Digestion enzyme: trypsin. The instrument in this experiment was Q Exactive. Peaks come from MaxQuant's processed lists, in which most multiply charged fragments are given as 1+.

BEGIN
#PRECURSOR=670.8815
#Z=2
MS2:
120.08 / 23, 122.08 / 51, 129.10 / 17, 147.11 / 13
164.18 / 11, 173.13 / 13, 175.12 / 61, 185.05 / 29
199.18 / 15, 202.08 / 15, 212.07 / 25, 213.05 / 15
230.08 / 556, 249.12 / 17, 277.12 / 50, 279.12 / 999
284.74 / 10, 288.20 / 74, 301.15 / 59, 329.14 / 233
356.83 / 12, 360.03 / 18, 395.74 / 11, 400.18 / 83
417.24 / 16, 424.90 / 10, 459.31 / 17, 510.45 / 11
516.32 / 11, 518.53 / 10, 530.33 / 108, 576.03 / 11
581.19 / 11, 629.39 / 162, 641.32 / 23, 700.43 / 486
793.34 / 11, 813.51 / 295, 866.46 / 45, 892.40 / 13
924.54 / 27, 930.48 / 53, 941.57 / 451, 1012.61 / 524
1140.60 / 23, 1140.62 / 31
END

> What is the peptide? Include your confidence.
DNVAQLAVLELR
Estimated confidence: 0.99

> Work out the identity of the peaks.
230.08 (b2); 1012.61 (y9); 700.43 (y6); 941.57 (y8); 813.51 (y7); 329.14 (b3); 629.39 (y5); 530.33 (y4); 400.18 (b4); 288.20 (y2); 175.12 (y1); 301.15 (a3); 924.54 (y8-NH3); 212.07 (b2-H2O); 641.32 (b6); 417.24 (y3); 202.08 (a2); 213.05 (b2-NH3)

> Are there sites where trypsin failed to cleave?
Count: 0.